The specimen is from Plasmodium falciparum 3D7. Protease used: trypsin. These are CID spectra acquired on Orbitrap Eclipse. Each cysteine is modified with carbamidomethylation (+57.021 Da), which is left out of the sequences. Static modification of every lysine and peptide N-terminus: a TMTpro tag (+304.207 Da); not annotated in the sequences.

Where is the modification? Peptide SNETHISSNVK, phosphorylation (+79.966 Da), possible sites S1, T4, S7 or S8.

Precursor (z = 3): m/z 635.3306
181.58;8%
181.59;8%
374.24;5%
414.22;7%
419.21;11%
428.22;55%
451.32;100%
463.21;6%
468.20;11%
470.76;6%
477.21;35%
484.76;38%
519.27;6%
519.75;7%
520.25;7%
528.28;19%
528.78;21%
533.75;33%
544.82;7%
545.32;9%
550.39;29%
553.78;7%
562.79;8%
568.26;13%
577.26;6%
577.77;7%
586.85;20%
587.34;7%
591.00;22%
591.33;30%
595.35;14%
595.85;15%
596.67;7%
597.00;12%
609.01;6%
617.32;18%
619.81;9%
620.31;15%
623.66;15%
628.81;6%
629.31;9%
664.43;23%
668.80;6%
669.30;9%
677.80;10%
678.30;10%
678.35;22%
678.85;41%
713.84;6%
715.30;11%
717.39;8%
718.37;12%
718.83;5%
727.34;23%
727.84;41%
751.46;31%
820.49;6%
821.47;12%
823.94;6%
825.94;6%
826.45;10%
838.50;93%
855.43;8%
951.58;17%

The modification sits at S1, so the peptide is S(ph)NETHISSNVK. ion(s): y8 2+ at 595.35 and b3 at 715.30 | fits: S1 | does not fit: T4. A fit to b5 2+ at 477.21, b6 2+ at 533.75 and y5 at 838.50 is obtained with S1 and not with S7. The modification must be on S1, not on S8, to fit b5 2+ at 477.21, b6 2+ at 533.75 and y5 at 838.50.

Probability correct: 99%
Explained peaks:
* 451.32 = y1
* 838.50 = y5
* 428.22 = b5-H3PO4 2+
* 484.76 = b6-H3PO4 2+
* 477.21 = b5 2+
* 533.75 = b6 2+
* 751.46 = y4
* 550.39 = y2
* 664.43 = y3
* 727.34 = b10 2+
* 678.35 = b10-H3PO4 2+
* 528.78 = b7-H3PO4 2+ isotope
* 528.28 = b7-H3PO4 2+
* 617.32 = b3-H3PO4
* 951.58 = y6
* 595.85 = y8 2+ isotope
* 595.35 = y8 2+
* 568.26 = b7-H2O 2+
* 718.37 = b4-H3PO4
* 821.47 = y5-NH3
* 468.20 = b5-H2O 2+
* 715.30 = b3
* 678.30 = b9 2+ isotope
* 677.80 = b9 2+
* 545.32 = y7 2+ isotope
* 669.30 = b9-H2O 2+ isotope
* 855.43 = b5-H3PO4
* 577.77 = b7 2+ isotope
* 544.82 = y7 2+
* 668.80 = b9-H2O 2+
* 820.49 = y5-H2O
* 628.81 = b9-H3PO4 2+
* 577.26 = b7 2+